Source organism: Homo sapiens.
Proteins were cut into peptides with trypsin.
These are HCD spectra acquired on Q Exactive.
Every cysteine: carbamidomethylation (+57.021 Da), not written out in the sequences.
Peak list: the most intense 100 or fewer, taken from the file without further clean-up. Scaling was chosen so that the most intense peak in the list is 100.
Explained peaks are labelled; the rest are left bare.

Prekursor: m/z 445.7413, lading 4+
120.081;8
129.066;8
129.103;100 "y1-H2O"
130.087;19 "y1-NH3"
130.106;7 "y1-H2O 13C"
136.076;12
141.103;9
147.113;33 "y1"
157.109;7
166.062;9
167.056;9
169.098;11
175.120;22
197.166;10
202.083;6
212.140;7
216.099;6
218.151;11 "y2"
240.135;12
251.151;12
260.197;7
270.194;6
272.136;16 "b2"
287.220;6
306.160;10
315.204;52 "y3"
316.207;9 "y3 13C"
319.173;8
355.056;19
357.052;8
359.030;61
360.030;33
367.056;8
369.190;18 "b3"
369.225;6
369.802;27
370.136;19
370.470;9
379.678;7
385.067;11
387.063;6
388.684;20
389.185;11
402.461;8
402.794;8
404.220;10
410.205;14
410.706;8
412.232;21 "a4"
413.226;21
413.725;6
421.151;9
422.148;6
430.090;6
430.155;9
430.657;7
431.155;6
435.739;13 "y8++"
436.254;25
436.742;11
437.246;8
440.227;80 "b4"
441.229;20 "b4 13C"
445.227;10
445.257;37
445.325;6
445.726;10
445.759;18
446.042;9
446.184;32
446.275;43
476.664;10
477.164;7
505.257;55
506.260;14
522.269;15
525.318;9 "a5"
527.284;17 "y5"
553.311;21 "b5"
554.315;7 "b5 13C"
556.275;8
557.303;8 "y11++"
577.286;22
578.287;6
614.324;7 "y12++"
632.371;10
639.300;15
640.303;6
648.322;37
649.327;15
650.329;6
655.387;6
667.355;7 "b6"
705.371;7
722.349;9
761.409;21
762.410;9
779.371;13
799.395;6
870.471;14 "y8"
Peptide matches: {"RDPALNSGVSQKPDPAK": "99%"}
Modifications: none | Chemical formula: C75H126N24O26 | Monoisotopic mass: 1778.9275 Da | Precursor mass error: +4.8 ppm | Protein match: DNA topoisomerase 2-alpha (TOP2A, P11388) | Precursor neutral mass: 1778.936 Da | Stretches of unproven order: R1-D2, S7-V9, S10-K12, P13-D14